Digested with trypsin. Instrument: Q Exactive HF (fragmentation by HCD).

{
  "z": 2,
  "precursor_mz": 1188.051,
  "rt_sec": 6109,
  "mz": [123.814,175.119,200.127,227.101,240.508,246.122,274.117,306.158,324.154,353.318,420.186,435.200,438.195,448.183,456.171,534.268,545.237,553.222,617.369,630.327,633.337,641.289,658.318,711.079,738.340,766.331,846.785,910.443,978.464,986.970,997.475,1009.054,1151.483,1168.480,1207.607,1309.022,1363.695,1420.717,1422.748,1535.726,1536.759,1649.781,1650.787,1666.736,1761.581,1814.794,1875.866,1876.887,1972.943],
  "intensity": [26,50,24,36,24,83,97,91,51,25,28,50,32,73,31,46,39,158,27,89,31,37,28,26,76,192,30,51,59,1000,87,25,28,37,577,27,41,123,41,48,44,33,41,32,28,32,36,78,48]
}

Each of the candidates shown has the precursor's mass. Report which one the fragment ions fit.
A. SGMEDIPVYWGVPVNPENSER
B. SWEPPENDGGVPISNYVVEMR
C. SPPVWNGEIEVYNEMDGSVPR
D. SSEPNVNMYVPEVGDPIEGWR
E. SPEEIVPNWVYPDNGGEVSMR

B, that is, SWEPPENDGGVPISNYVVEMR. Counting the matched b and y ions gives 1 for A, 17 for B, 2 for C, 1 for D and 3 for E.

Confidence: confident
What each peak is:
175.12,y1
227.10,internal EP
246.12,a2
274.12,b2
306.16,y2
324.15,internal EPP
435.20,y3
438.20,internal PPEN
456.17,internal PEND
534.27,y4
553.22,internal PPEND
633.34,y5
910.44,y7
978.46,y18-NH3++
986.97,y18++
997.48,y8
1168.48,b11
1207.61,y10
1363.70,y12
1420.72,y13
1535.73,y14
1649.78,y15
1650.79,y15 isotope
1875.87,y17
1972.94,y18